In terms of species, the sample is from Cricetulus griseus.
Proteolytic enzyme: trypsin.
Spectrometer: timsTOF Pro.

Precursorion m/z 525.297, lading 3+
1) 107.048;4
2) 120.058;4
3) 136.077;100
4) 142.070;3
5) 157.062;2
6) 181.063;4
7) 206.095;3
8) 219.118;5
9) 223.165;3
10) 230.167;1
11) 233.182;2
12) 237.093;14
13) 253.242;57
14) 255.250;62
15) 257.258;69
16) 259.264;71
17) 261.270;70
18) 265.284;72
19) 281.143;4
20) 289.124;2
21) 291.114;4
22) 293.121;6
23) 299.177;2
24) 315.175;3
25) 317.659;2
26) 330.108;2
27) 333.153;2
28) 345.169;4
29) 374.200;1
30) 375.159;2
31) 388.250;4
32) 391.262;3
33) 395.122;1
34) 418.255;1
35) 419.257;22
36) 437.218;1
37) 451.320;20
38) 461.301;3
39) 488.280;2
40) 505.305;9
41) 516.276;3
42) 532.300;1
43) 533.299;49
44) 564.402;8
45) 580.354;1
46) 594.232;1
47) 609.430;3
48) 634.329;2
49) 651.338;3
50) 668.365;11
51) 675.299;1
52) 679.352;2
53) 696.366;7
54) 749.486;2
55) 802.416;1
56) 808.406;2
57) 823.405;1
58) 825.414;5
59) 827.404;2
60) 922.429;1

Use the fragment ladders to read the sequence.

The uncharged mass of the precursor at m/z 525.297 (3+) is 1572.869 Da.

y ions read from the C-terminal end; the starting point is water plus a proton (19.018):
y1 451.320: +432.302 = K(+304.21)
y2 564.402: +113.082 = L/I
y4 749.486: +185.084 = possibly A + N, or G + Q
Last y ion to MH+: 824.39 = a gap, left open

b ions read from the N-terminal end; the starting point is a proton (1.007):
b1 419.257: +418.250 = N with the terminal +304.21
b2 533.299: +114.042 = N
b3 696.366: +163.067 = Y
b4 825.414: +129.048 = E

The steps fix (tmtpro)-NNYE<gap 185.084>LK(tmtpro), where a mass stands for residues that they leave open. Any L could be I.

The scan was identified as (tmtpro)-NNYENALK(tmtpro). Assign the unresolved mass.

NA accounts for the 185.084 gap (calc. 185.080).
Calculated mass 1572.876 Da; observed 1572.869 Da.

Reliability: 99%
Peaks accounted for: 136.077 -> immonium Y | 391.262 -> a1 | 419.257 -> b1 | 451.320 -> y1 | 505.305 -> a2 | 516.276 -> b2-NH3 | 533.299 -> b2 | 564.402 -> y2 | 668.365 -> a3 | 696.366 -> b3 | 749.486 -> y4 | 825.414 -> b4 | 922.429 -> b5-NH3